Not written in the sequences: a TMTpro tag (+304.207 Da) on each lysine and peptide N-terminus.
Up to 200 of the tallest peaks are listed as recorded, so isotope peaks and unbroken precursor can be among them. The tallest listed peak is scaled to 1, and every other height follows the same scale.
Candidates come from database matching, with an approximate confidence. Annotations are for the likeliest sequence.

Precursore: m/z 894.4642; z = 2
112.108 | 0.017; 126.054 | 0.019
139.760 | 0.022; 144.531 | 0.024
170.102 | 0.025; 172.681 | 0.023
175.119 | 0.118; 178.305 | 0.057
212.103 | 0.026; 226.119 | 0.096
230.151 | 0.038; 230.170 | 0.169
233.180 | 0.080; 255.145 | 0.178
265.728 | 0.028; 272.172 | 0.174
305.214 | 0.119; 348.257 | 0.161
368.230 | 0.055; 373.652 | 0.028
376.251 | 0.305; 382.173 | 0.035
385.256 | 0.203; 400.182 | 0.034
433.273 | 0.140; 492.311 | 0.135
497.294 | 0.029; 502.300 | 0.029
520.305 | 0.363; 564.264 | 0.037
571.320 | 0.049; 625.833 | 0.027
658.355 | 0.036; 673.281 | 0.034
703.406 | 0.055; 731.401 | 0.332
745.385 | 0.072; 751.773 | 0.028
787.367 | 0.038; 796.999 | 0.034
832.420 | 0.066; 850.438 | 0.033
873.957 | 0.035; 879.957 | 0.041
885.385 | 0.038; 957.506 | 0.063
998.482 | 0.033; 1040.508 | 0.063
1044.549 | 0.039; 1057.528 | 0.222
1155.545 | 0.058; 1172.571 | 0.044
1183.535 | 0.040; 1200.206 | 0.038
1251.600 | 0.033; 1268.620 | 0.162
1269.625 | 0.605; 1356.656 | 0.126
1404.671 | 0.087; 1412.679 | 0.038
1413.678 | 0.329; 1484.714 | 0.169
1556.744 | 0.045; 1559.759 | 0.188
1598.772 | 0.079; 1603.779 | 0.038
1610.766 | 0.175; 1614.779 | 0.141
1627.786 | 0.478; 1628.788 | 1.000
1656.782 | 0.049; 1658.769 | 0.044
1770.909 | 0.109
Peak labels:
175.119 → y1 +R
272.172 → y2 +P
385.256 → y3 +L
571.320 → y5 +GE
658.355 → y6 +S
745.385 → y7 +S
832.420 → y8 +S
1057.528 → y10 +PQ
1268.620 → y12 +PN
1412.679 → y14 +GS
376.251 → b1 +A
433.273 → b2 +G
520.305 → b3 +S
731.401 → b5 +PN
255.145 → y2-NH3
368.230 → y3-NH3
1040.508 → y10-NH3
1251.600 → y12-NH3
502.300 → b3-H2O
348.257 → a1
492.311 → a3
703.406 → a5
400.182 → internal PQSS
305.214 → whole tag
Proposed peptides:
1. AGSPNPQSSSGELPR | 0.99
Chemical formula: C68[13C]7H123N21[15N]2O27 | Error: +0.2 ppm | Share of listed intensity explained: 38% | Backbone bonds with an ion: 11 of 14 | Source protein: Rho GTPase-activating protein 45 (Arhgap45, Q3TBD2) | Location: 21-35 | Organism: Mus musculus | Precursor neutral mass: 1786.914 Da | Order not fixed by the main ion series: P4-N5, P6-Q7, G11-E12

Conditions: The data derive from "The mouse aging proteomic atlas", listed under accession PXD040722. Material from Mus musculus was analysed. Sample details: strain: C57BL/6J; genotype: wild type; mixed in run: ages 6, 15, 24 and 30 months. Digestion of the proteins employed trypsin. The experiment used Orbitrap Fusion Lumos as its mass spectrometer.